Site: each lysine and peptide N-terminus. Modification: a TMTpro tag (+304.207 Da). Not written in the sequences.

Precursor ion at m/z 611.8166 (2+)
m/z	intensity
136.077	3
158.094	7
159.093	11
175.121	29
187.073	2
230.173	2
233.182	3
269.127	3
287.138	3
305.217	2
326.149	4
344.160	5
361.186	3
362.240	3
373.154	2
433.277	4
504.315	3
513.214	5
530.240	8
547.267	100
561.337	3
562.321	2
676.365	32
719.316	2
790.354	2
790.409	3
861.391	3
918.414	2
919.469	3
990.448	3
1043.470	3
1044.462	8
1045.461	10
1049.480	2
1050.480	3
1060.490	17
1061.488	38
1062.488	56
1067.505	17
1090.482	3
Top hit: GAAGDWGER (0.99)
Mods: only the fixed ones
Theoretical neutral mass: 1221.6063 Da
Precursor mass error: +10.1 ppm
Intensity explained: 55%
Bond coverage: 8 of 8
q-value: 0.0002
Taxon: Mus musculus
Observed mass: 1221.619 Da
Residues whose order the peaks leave open: none
Peak labels: 547.267 (y4) | 676.365 (b5) | 175.121 (y1) | 159.093 (immonium W) | 530.240 (y4-NH3) | 158.094 (y1-NH3) | 344.160 (y3-NH3) | 433.277 (b2) | 361.186 (y3) | 919.469 (b7) | 504.315 (b3) | 362.240 (b1) | 287.138 (y2-NH3) | 861.391 (y8) | 561.337 (b4) | 305.217 (tag ion) | 719.316 (y6) | 187.073 (int(GE)) | 790.354 (y7) | 373.154 (int(WGE))

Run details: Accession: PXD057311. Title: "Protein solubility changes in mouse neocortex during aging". The origin of the sample is Mus musculus. The sample: run type: fraction series; material: neocortex; fraction: basic pH fraction 42. The proteins underwent trypsin digestion. Instrument: Orbitrap Exploris 480 (fragmentation by HCD).